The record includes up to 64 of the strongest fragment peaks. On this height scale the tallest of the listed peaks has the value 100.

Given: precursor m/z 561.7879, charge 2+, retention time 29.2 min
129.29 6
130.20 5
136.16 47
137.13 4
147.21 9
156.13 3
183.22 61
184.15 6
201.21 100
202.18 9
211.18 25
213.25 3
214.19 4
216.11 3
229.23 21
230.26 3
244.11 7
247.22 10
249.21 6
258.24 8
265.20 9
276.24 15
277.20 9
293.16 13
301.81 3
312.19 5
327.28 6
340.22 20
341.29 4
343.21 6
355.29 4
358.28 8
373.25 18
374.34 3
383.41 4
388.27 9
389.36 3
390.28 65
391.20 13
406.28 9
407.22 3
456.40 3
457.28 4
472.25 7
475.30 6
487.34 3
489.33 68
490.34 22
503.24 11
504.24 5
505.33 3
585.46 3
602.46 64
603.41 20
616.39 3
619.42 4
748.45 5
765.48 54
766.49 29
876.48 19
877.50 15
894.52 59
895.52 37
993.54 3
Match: Q(+0.98)VEYLVNEK
Confidence: 99%
PTMs: deamidation on Q1 | Precursor error: +0.7 ppm | Cleavages seen: 8 of 8 | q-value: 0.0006 | Observed mass: 1121.561 Da
Ions assigned: 136.16 imm Y | 147.21 y1 | 201.21 a2 | 211.18 b2-H2O | 229.23 b2 | 258.24 y2-H2O | 276.24 y2 | 301.81 y5^2 | 340.22 b3-H2O | 358.28 b3 | 373.25 y3-NH3 | 374.34 y3-NH3+i | 383.41 y6^2 | 390.28 y3 | 391.20 y3+i | 472.25 y4-NH3 | 489.33 y4 | 490.34 y4+i | 503.24 b4-H2O | 585.46 y5-NH3 | 602.46 y5 | 603.41 y5+i | 616.39 b5-H2O | 748.45 y6-NH3 | 765.48 y6 | 766.49 y6+i | 876.48 y7-H2O | 894.52 y7 | 895.52 y7+i | 993.54 y8

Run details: Sample from Homo sapiens. Cleavage enzyme: trypsin. Mass spectrometer Orbitrap Fusion, fragmentation HCD. Fragments were measured at unit resolution, so match them within 0.5 m/z.